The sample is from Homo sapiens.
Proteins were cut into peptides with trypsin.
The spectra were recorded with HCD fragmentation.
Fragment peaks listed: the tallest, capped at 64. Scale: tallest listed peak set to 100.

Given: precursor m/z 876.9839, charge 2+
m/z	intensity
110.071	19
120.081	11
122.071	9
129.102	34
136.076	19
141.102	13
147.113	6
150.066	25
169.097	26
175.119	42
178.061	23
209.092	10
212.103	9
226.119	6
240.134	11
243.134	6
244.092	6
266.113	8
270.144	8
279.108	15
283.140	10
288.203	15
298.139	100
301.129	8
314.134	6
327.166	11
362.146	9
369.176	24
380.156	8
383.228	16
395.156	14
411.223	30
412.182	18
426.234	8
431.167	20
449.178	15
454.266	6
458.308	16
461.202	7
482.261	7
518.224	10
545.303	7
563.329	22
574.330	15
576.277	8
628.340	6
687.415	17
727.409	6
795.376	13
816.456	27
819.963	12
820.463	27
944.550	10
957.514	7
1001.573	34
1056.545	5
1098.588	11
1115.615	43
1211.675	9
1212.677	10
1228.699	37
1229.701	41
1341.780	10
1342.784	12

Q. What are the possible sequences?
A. [+43.0058]-APAEILNGKEISAQIR
ID confidence: very high

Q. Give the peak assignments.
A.
175.119	y1
288.203	y2
574.330	y5
687.415	y6
816.456	y7
944.550	y8
1001.573	y9
1115.615	y10
1228.699	y11
1341.780	y12
819.963	y15^2
212.103	b2
283.140	b3
412.182	b4
1098.588	y10-NH3
1211.675	y11-NH3
727.409	y13-NH3^2
298.139	int PAE
411.223	int PAEI
1212.677	y11-NH3 13C
1229.701	y11 13C
1342.784	y12 13C